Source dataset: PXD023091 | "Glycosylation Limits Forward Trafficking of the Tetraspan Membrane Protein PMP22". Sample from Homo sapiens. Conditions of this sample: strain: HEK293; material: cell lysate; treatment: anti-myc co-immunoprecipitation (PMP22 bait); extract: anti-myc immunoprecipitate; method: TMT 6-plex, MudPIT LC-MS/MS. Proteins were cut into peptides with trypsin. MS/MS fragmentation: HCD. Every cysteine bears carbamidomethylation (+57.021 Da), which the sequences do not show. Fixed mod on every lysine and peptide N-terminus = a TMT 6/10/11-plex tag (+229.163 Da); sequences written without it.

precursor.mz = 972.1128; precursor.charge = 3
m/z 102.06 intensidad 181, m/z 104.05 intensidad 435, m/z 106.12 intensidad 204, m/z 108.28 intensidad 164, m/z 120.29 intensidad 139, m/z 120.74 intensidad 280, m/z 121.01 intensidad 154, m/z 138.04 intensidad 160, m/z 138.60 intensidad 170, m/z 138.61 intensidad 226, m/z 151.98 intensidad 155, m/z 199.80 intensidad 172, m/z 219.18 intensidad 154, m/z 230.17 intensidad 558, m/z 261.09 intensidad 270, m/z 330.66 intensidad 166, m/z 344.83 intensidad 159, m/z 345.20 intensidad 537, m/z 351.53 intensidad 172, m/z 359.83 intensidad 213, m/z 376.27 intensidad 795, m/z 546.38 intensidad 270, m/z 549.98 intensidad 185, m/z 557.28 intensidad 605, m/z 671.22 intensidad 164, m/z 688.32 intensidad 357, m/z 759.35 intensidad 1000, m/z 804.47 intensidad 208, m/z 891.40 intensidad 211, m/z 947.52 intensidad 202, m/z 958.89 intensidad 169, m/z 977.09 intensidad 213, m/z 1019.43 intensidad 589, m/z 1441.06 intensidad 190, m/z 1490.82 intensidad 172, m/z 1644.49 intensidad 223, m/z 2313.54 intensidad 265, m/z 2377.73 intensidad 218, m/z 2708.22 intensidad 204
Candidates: {"DPDMAMEICATDAVDDMEEGLK": "probable"}
Molecular formula: C114[13C]8H198N26[15N]2O45S4 | Monoisotopic mass: 2913.3158 Da | Precursor error: +0.3 ppm | Backbone bonds with an ion: 8 of 21 | Protein's organism: Homo sapiens | Measured neutral mass: 2913.317 Da | Stretches of unproven order: P2-D3, M6-E7, I8-M17, G20-L21
Peak labels: 376.27: y1; 546.38: y3; 804.47: y5; 345.20: b1; 557.28: b3; 688.32: b4; 759.35: b5; 1019.43: b7; 261.09: internal ME; 102.06: imm E; 104.05: imm M; 230.17: whole tag